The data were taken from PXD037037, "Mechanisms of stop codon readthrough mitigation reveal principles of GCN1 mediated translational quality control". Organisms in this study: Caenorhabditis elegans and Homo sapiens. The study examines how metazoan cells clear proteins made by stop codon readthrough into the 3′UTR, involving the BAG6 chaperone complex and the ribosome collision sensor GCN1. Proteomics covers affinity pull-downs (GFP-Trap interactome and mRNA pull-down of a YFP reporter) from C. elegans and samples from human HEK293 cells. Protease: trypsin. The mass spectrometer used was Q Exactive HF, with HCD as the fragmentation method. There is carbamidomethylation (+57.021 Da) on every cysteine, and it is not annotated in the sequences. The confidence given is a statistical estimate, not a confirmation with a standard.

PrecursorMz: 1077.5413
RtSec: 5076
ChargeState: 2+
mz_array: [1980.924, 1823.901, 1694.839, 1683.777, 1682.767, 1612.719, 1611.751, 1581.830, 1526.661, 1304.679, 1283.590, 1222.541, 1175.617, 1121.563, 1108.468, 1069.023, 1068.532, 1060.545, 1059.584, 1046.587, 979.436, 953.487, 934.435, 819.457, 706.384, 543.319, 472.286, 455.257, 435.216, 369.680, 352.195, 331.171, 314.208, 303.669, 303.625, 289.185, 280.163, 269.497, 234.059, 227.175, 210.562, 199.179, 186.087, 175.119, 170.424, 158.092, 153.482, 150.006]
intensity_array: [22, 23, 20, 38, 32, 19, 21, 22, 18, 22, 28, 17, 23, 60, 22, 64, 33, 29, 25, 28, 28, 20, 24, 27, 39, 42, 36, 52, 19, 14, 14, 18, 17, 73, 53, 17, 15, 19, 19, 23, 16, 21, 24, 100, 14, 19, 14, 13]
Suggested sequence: SSRENYLEENLLYAPSLR
Probability correct: 99%
PTMs: none; Elemental formula: C94H148N26O32; Calculated mass: 2153.0753 Da; Explained intensity: 55%; Bonds covered: 11 of 17; Taxon: Homo sapiens; Observed mass: 2153.068 Da
Matched peaks: {"175.119": "y1", "472.286": "y4", "543.319": "y5", "706.384": "y6", "819.457": "y7", "1046.587": "y9", "1175.617": "y10", "1304.679": "y11", "1694.839": "y14", "1823.901": "y15", "331.171": "b3", "979.436": "b8", "1108.468": "b9", "1222.541": "b10", "1611.751": "b13", "1682.767": "b14", "158.092": "y1-NH3", "455.257": "y4-NH3", "1068.532": "p-H2O++", "1069.023": "p-NH3++", "199.179": "internal-LL-CO", "227.175": "internal-LL", "1683.777": "b14 M+1"}